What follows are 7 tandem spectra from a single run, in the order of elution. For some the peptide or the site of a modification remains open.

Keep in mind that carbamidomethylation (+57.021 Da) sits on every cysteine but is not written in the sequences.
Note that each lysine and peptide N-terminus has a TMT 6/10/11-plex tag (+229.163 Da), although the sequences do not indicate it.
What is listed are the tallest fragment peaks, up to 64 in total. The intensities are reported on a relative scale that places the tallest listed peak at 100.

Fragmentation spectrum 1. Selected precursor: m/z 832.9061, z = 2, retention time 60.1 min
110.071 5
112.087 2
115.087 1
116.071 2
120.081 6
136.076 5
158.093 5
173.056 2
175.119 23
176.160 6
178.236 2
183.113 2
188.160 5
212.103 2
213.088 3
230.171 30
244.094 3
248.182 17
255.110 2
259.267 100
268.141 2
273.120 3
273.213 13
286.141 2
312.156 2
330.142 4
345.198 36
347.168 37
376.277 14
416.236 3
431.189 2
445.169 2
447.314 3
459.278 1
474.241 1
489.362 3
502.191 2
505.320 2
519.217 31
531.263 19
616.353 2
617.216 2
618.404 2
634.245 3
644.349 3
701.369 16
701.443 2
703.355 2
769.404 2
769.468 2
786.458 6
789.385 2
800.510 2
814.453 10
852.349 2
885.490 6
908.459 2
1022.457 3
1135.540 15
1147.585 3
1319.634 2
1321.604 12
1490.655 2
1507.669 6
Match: NADLGLAFDGDGDR (possible); NADIGLAFDGDGDR (unlikely)
The sequence fits with Ile and with Leu.
What each peak is for the leading candidate:
110.071 5 none
112.087 2 immonium R-NH3
115.087 1 none
116.071 2 none
120.081 6 immonium F
136.076 5 none
158.093 5 y1-NH3
173.056 2 none
175.119 23 y1
176.160 6 none
178.236 2 none
183.113 2 none
188.160 5 none
212.103 2 none
213.088 3 none
230.171 30 whole tag
244.094 3 none
248.182 17 none
255.110 2 none
259.267 100 none
268.141 2 none
273.120 3 y2-NH3
273.213 13 none
286.141 2 DLG internal
312.156 2 none
330.142 4 y3-NH3
345.198 36 none
347.168 37 y3
376.277 14 none
416.236 3 none
431.189 2 none
445.169 2 y4-NH3
447.314 3 none
459.278 1 none
474.241 1 none
489.362 3 none
502.191 2 y5-NH3
505.320 2 none
519.217 31 y5
531.263 19 none
616.353 2 none
617.216 2 y6-NH3
618.404 2 none
634.245 3 y6
644.349 3 none
701.369 16 none
701.443 2 none
703.355 2 none
769.404 2 none
769.468 2 none
786.458 6 none
789.385 2 none
800.510 2 none
814.453 10 none
852.349 2 y8
885.490 6 none
908.459 2 none
1022.457 3 y10
1135.540 15 y11
1147.585 3 none
1319.634 2 none
1321.604 12 y13
1490.655 2 none
1507.669 6 none

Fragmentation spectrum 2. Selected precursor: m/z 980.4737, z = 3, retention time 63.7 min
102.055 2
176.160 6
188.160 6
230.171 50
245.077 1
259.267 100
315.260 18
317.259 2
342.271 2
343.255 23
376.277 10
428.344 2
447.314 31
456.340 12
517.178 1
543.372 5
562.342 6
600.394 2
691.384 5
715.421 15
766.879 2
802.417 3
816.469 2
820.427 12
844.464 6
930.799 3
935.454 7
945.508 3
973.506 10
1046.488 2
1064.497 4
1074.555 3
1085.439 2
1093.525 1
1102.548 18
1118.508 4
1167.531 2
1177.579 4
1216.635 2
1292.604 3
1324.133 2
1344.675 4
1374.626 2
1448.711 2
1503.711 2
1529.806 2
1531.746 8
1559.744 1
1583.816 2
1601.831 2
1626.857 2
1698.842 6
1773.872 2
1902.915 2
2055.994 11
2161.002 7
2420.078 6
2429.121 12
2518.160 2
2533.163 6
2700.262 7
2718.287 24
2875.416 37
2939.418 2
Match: ILSGDEEEIEM[Oxidation]RDLEDEEDAK (confident)
Protein match: DNA-directed RNA polymerase subunit beta (rpoB, P37870) | Taxon: Bacillus subtilis
What each peak is:
102.055 2 immonium E
176.160 6 none
188.160 6 none
230.171 50 whole tag
245.077 1 none
259.267 100 none
315.260 18 a1
317.259 2 none
342.271 2 none
343.255 23 b1
376.277 10 y1
428.344 2 a2
447.314 31 y2
456.340 12 b2
517.178 1 none
543.372 5 b3
562.342 6 y3
600.394 2 b4
691.384 5 y4
715.421 15 b5
766.879 2 none
802.417 3 y5-H2O
816.469 2 a6
820.427 12 y5
844.464 6 b6
930.799 3 none
935.454 7 y6
945.508 3 a7
973.506 10 b7
1046.488 2 y7-H2O
1064.497 4 y7
1074.555 3 a8
1085.439 2 none
1093.525 1 none
1102.548 18 b8
1118.508 4 none
1167.531 2 none
1177.579 4 y8
1216.635 2 none
1292.604 3 y9
1324.133 2 none
1344.675 4 b10
1374.626 2 none
1448.711 2 y10
1503.711 2 none
1529.806 2 none
1531.746 8 y11-CH4SO
1559.744 1 none
1583.816 2 b12-CH4SO
1601.831 2 none
1626.857 2 none
1698.842 6 b13-CH4SO
1773.872 2 y13-CH4SO
1902.915 2 y14-CH4SO
2055.994 11 b16-CH4SO
2161.002 7 y16-CH4SO
2420.078 6 y19-CH4SO
2429.121 12 b19-CH4SO
2518.160 2 none
2533.163 6 y20-CH4SO
2700.262 7 none
2718.287 24 none
2875.416 37 none
2939.418 2 p

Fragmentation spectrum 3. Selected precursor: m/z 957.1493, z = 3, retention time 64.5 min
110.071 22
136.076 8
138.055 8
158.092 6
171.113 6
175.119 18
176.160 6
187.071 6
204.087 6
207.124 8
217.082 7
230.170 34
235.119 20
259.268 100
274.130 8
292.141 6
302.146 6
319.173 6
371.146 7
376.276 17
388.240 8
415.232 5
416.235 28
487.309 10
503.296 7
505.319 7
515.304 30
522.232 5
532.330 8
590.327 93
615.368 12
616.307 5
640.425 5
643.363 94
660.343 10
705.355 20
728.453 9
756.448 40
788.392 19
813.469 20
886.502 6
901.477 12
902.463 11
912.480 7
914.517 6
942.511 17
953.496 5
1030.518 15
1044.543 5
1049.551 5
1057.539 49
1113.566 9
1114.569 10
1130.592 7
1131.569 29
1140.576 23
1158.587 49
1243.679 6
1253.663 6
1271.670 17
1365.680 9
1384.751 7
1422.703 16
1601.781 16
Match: GEVQIGEDTIIGPHTEIM[Oxidation]NSAIGSR (probable)
Protein match: Bifunctional protein GlmU (glmU, P14192) | Taxon: Bacillus subtilis
What each peak is:
110.071 22 immonium H
136.076 8 none
138.055 8 none
158.092 6 y1-NH3
171.113 6 IG internal
175.119 18 y1
176.160 6 none
187.071 6 GE internal
204.087 6 none
207.124 8 PH-CO internal
217.082 7 DT internal
230.170 34 whole tag
235.119 20 PH internal
259.268 100 none
274.130 8 none
292.141 6 GPH internal
302.146 6 y3-NH3
319.173 6 y3
371.146 7 none
376.276 17 none
388.240 8 a2
415.232 5 y4-NH3
416.235 28 b2
487.309 10 a3
503.296 7 y5
505.319 7 none
515.304 30 b3
522.232 5 none
532.330 8 none
590.327 93 y6
615.368 12 a4
616.307 5 none
640.425 5 none
643.363 94 b4
660.343 10 none
705.355 20 none
728.453 9 a5
756.448 40 b5
788.392 19 none
813.469 20 b6
886.502 6 none
901.477 12 none
902.463 11 none
912.480 7 none
914.517 6 a7
942.511 17 b7
953.496 5 b16^2
1030.518 15 none
1044.543 5 none
1049.551 5 none
1057.539 49 b8
1113.566 9 none
1114.569 10 none
1130.592 7 a9
1131.569 29 b19-H2O^2
1140.576 23 b19^2
1158.587 49 b9
1243.679 6 a10
1253.663 6 b10-H2O
1271.670 17 b10
1365.680 9 none
1384.751 7 b11
1422.703 16 none
1601.781 16 none

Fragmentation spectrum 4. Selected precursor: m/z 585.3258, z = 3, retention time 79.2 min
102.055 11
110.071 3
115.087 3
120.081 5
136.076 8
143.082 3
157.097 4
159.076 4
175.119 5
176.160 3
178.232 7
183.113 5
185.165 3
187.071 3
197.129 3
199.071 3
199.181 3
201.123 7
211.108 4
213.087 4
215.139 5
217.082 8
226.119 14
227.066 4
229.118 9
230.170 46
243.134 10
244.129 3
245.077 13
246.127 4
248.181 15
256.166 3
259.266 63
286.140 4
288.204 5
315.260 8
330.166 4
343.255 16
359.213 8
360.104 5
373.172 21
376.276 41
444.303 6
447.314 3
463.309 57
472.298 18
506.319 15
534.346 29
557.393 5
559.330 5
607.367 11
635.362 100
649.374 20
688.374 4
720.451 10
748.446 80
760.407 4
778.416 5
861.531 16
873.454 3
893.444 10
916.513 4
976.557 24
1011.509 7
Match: IYELLDEDASK (confident)
Protein match: Protein DegV (degV, P32436) | Taxon: Bacillus subtilis
What each peak is:
102.055 11 immonium E
110.071 3 none
115.087 3 none
120.081 5 none
136.076 8 immonium Y
143.082 3 none
157.097 4 none
159.076 4 AS internal
175.119 5 none
176.160 3 none
178.232 7 none
183.113 5 none
185.165 3 none
187.071 3 DA internal
197.129 3 none
199.071 3 none
199.181 3 none
201.123 7 LD-CO internal
211.108 4 none
213.087 4 none
215.139 5 EL-CO internal
217.082 8 DE-CO internal
226.119 14 none
227.066 4 DE-H2O internal
229.118 9 LD internal
230.170 46 whole tag
243.134 10 EL internal
244.129 3 none
245.077 13 DE internal
246.127 4 none
248.181 15 none
256.166 3 none
259.266 63 none
286.140 4 none
288.204 5 none
315.260 8 a1
330.166 4 none
343.255 16 b1
359.213 8 none
360.104 5 DED internal
373.172 21 none
376.276 41 y1
444.303 6 none
447.314 3 none
463.309 57 y2
472.298 18 none
506.319 15 b2
534.346 29 y3
557.393 5 none
559.330 5 none
607.367 11 a3
635.362 100 b3
649.374 20 y4
688.374 4 none
720.451 10 a4
748.446 80 b4
760.407 4 y5-H2O
778.416 5 y5
861.531 16 b5
873.454 3 none
893.444 10 y6
916.513 4 none
976.557 24 b6
1011.509 7 none

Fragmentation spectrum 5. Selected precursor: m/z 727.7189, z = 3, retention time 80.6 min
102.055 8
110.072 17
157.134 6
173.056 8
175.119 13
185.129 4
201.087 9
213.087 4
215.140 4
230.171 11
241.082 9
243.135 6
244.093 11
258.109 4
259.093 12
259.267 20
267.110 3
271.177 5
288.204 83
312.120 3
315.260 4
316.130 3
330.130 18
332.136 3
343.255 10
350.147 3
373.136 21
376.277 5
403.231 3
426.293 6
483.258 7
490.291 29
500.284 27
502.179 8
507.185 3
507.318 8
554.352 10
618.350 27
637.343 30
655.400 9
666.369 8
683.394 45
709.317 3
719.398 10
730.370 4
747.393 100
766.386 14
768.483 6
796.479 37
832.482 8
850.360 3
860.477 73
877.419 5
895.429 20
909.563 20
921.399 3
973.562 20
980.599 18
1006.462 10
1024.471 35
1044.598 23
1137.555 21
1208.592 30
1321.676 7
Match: LM[Oxidation]QELIAIEEEHPDLR (confident)
Protein match: DNA ligase (ligA, O31498) | Taxon: Bacillus subtilis
What each peak is:
102.055 8 immonium E
110.072 17 immonium H
157.134 6 IA-CO internal
173.056 8 none
175.119 13 y1
185.129 4 IA internal
201.087 9 none
213.087 4 PD internal
215.140 4 EL-CO internal
230.171 11 whole tag
241.082 9 EE-H2O internal
243.135 6 EL internal
244.093 11 none
258.109 4 QE internal
259.093 12 EE internal
259.267 20 none
267.110 3 EH internal
271.177 5 y2-NH3
288.204 83 y2
312.120 3 none
315.260 4 a1
316.130 3 none
330.130 18 none
332.136 3 none
343.255 10 b1
350.147 3 HPD internal
373.136 21 none
376.277 5 none
403.231 3 y3
426.293 6 b2-CH4SO
483.258 7 y4-NH3
490.291 29 b2
500.284 27 y4
502.179 8 none
507.185 3 none
507.318 8 none
554.352 10 b3-CH4SO
618.350 27 b3
637.343 30 y5
655.400 9 none
666.369 8 none
683.394 45 b4-CH4SO
709.317 3 none
719.398 10 a4
730.370 4 b4-NH3
747.393 100 b4
766.386 14 y6
768.483 6 none
796.479 37 b5-CH4SO
832.482 8 a5
850.360 3 none
860.477 73 b5
877.419 5 y7-H2O
895.429 20 y7
909.563 20 b6-CH4SO
921.399 3 none
973.562 20 b6
980.599 18 b7-CH4SO
1006.462 10 y8-H2O
1024.471 35 y8
1044.598 23 b7
1137.555 21 y9
1208.592 30 y10
1321.676 7 y11

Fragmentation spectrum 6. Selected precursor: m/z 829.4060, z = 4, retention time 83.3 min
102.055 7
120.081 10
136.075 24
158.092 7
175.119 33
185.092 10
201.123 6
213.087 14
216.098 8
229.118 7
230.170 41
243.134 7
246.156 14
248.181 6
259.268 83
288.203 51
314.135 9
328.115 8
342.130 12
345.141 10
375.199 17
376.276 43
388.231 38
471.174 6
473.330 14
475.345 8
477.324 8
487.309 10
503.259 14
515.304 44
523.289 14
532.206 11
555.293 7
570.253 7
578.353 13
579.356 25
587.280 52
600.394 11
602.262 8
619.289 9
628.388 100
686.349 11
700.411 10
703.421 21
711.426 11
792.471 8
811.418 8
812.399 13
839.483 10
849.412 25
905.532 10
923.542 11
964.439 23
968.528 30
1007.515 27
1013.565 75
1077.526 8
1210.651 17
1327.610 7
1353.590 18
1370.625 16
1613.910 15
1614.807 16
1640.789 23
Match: EGVIPPTINIQTPDEECDLDYVPDEAR (probable)
Protein match: 3-oxoacyl-[acyl-carrier-protein] synthase 2 (fabF, O34340) | Taxon: Bacillus subtilis
What each peak is:
102.055 7 immonium E
120.081 10 none
136.075 24 immonium Y
158.092 7 y1-NH3
175.119 33 y1
185.092 10 none
201.123 6 none
213.087 14 none
216.098 8 none
229.118 7 none
230.170 41 whole tag
243.134 7 none
246.156 14 y2
248.181 6 none
259.268 83 none
288.203 51 none
314.135 9 TPD internal
328.115 8 none
342.130 12 PDE internal
345.141 10 none
375.199 17 y3
376.276 43 none
388.231 38 none
471.174 6 PDEE internal
473.330 14 none
475.345 8 none
477.324 8 none
487.309 10 a3
503.259 14 none
515.304 44 b3
523.289 14 PPTIN internal
532.206 11 none
555.293 7 none
570.253 7 y5-NH3
578.353 13 none
579.356 25 none
587.280 52 y5
600.394 11 a4
602.262 8 none
619.289 9 none
628.388 100 b4
686.349 11 y6
700.411 10 none
703.421 21 none
711.426 11 none
792.471 8 none
811.418 8 none
812.399 13 none
839.483 10 none
849.412 25 y7
905.532 10 b7-H2O
923.542 11 b7
964.439 23 y8
968.528 30 none
1007.515 27 none
1013.565 75 none
1077.526 8 y9
1210.651 17 none
1327.610 7 none
1353.590 18 none
1370.625 16 none
1613.910 15 none
1614.807 16 none
1640.789 23 none

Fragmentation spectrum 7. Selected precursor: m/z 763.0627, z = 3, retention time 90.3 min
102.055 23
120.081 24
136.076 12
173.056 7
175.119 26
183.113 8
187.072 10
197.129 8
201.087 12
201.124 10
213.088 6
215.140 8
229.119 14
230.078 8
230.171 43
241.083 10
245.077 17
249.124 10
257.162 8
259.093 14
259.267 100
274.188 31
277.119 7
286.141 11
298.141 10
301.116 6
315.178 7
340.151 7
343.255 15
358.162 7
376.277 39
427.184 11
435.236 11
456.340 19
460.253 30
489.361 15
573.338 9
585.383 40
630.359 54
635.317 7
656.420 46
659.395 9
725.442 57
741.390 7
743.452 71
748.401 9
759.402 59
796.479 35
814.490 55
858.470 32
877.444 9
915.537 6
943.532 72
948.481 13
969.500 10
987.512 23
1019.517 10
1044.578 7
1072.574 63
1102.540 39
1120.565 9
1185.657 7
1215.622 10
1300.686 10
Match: IIEASAEELDEVEGIGEVR (confident)
Protein match: DNA integrity scanning protein DisA (disA, P37573) | Taxon: Bacillus subtilis
What each peak is:
102.055 23 immonium E
120.081 24 none
136.076 12 none
173.056 7 none
175.119 26 y1
183.113 8 none
187.072 10 EG internal
197.129 8 none
201.087 12 EA internal
201.124 10 LD-CO internal
213.088 6 none
215.140 8 none
229.119 14 LD internal
230.078 8 none
230.171 43 whole tag
241.083 10 EE-H2O internal
245.077 17 DE internal
249.124 10 none
257.162 8 y2-NH3
259.093 14 EE internal
259.267 100 none
274.188 31 y2
277.119 7 none
286.141 11 VEG internal
298.141 10 none
301.116 6 none
315.178 7 none
340.151 7 ELD-H2O internal
343.255 15 b1
358.162 7 ELD internal
376.277 39 none
427.184 11 none
435.236 11 none
456.340 19 b2
460.253 30 y4
489.361 15 none
573.338 9 y5
585.383 40 b3
630.359 54 y6
635.317 7 none
656.420 46 b4
659.395 9 none
725.442 57 b5-H2O
741.390 7 y7-H2O
743.452 71 b5
748.401 9 none
759.402 59 y7
796.479 35 b6-H2O
814.490 55 b6
858.470 32 y8
877.444 9 none
915.537 6 a7
943.532 72 b7
948.481 13 none
969.500 10 y9-H2O
987.512 23 y9
1019.517 10 none
1044.578 7 a8
1072.574 63 b8
1102.540 39 y10
1120.565 9 none
1185.657 7 b9
1215.622 10 y11
1300.686 10 b10

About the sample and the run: The sample was obtained from Bacillus subtilis PY79. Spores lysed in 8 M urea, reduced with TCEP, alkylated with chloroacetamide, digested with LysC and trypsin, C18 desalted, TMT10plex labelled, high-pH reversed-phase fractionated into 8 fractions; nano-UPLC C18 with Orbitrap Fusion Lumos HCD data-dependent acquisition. Recorded for this sample: strain: PY79; material: mature spores; extract: high pH reversed-phase peptide fraction; fraction: 1. Digestion protease: trypsin.